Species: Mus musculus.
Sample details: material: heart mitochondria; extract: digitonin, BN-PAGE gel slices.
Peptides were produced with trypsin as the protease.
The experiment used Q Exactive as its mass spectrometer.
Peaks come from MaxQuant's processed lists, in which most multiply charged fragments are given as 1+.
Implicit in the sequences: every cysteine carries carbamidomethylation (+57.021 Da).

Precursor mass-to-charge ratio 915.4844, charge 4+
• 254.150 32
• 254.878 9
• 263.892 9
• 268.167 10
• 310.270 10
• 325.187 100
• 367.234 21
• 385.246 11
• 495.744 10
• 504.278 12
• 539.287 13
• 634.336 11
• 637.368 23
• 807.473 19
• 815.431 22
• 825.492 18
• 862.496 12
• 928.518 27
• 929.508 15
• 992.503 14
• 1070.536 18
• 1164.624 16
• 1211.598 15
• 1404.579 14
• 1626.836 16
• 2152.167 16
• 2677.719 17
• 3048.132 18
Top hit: QLGSLGVLGITAPVQYGGSGLGYLEHVLVM(ox)EEISR (tentative, 60%)
Assignments: int. PVQ at 325.187; b7-H2O at 637.368; y7-CH4SO at 815.431; b9-H2O at 807.473; b9 at 825.492; y10-NH3 at 1211.598; y8 at 992.503; b6-NH3 at 539.287; y4 at 504.278; int. LGIT at 385.246; int. APV at 268.167